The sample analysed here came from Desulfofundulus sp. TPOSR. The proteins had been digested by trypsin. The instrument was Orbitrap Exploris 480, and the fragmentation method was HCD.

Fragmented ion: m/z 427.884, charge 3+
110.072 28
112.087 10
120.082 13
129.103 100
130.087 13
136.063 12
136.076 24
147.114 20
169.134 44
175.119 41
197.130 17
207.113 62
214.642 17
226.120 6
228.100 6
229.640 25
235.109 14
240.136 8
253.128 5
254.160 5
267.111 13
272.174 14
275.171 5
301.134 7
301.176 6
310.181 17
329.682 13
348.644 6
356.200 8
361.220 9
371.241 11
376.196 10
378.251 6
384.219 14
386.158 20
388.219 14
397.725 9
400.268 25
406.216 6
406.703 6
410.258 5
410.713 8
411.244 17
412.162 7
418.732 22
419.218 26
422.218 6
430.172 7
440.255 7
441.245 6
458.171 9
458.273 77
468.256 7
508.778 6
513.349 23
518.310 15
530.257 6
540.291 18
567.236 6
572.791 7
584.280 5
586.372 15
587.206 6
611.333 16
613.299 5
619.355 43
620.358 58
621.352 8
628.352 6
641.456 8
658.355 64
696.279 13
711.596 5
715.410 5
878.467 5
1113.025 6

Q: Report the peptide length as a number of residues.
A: It has 10 residues.

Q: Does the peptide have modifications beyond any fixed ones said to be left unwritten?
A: Modifications to report: none.

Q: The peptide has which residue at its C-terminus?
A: Residue: arginine (R).

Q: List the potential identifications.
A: HEHYEKPSVR, near certain

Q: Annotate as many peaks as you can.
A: 110.072: imm H, 112.087: imm R-NH3, 136.076: imm Y, 175.119: y1, 229.640: y4²⁺, 267.111: b2, 348.644: b5²⁺, 361.220: y3, 386.158: b3-H2O, 412.162: internal EHY-H2O, 430.172: internal EHY, 440.255: y4-H2O, 441.245: y4-NH3, 458.273: y4, 567.236: b4, 572.791: y9²⁺, 586.372: y5, 696.279: b5, 715.410: y6, 878.467: y7